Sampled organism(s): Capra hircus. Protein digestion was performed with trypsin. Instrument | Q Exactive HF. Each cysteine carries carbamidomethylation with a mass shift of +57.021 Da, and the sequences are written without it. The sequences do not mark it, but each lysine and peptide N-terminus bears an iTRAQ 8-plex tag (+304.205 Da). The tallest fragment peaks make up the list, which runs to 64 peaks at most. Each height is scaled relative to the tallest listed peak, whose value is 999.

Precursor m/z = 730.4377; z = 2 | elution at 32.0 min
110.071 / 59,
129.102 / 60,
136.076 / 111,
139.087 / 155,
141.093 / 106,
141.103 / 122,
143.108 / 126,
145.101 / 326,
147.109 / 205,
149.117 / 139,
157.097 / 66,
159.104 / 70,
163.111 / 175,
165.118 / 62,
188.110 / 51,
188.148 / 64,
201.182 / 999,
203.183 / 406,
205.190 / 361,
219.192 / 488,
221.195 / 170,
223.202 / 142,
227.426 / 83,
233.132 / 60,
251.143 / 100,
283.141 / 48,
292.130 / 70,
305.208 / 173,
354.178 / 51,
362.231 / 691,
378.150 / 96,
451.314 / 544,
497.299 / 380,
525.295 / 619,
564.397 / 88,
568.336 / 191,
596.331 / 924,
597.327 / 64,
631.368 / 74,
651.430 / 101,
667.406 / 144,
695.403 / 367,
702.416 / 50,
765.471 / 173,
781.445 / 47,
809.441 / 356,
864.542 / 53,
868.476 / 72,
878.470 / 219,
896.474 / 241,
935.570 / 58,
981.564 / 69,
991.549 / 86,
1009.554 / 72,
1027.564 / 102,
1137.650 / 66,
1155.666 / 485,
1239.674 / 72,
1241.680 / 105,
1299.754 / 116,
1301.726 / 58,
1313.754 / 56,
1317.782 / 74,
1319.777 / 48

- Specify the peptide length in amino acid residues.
  8 residues in total.

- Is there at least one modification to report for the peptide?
  No, nothing to report.

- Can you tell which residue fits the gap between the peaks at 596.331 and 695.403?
  Observed difference: 99.072. Matching residue: valine (V). Residue mass: 99.068.

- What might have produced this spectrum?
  {"GYAVNSIK": "almost certain, 99%"}

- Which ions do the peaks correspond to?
  451.31 → y(1)
564.40 → y(2)
651.43 → y(3)
765.47 → y(4)
864.54 → y(5)
935.57 → y(6)
362.23 → b(1)
525.30 → b(2)
596.33 → b(3)
695.40 → b(4)
809.44 → b(5)
896.47 → b(6)
1009.55 → b(7)
878.47 → b(6)-H2O
991.55 → b(7)-H2O
497.30 → a(2)
568.34 → a(3)
667.41 → a(4)
781.45 → a(5)
868.48 → a(6)
981.56 → a(7)
136.08 → Imm-Y
305.21 → tag ion